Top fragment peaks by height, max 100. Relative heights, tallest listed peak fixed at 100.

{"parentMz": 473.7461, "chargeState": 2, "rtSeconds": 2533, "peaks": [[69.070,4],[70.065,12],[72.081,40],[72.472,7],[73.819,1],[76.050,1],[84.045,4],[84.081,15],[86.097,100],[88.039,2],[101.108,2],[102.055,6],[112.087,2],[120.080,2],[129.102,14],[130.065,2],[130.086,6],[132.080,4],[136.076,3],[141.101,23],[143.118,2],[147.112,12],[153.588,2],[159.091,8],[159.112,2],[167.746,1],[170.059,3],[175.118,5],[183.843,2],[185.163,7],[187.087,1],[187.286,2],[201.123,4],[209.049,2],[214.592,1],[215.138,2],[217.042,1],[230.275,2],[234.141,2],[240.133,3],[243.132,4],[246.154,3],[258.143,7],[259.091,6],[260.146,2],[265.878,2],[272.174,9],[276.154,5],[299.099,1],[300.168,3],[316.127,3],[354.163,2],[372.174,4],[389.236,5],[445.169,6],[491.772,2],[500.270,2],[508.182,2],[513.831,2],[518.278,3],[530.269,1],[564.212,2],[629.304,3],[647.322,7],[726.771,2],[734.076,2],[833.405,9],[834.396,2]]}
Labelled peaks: {"86.097": "imm L/I", "84.081": "imm K-NH3", "129.102": "y1-H2O", "147.112": "y1", "272.174": "a2", "833.405": "y6", "159.091": "imm W", "258.143": "y2-H2O", "647.322": "y5", "130.086": "y1-NH3", "259.091": "int EE", "102.055": "imm E", "445.169": "int WEE", "389.236": "y3", "276.154": "y2", "372.174": "int EEL", "243.132": "int EL", "84.045": "imm E-H2O", "316.127": "int WE", "629.304": "y5-H2O", "518.278": "y4", "300.168": "b2", "215.138": "int EL-CO", "101.108": "imm K", "354.163": "int EEL-H2O", "500.270": "y4-H2O"}
Possible identities:
- IWEELEK, probability 99%
PTMs: none
Molecular formula: C44H67N9O14
Mass error: -3.3 ppm
Intensity explained: 60%
Bond coverage: 6 of 6
Neutral mass: 945.478 Da
Order taken from the database: none

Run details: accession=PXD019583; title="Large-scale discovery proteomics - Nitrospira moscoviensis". The sample derives from Nitrospira moscoviensis. Sample conditions: run type: fraction series; strain: M-1; genome: NZ_CP011801.1; material: cells; medium: NOB mineral salts medium with nitrite; setting: membrane bioreactor, steady state; extract: soluble protein fraction, high pH reversed-phase fractionated; fraction: high pH fraction 2. Protease used: trypsin. Source instrument: Q Exactive.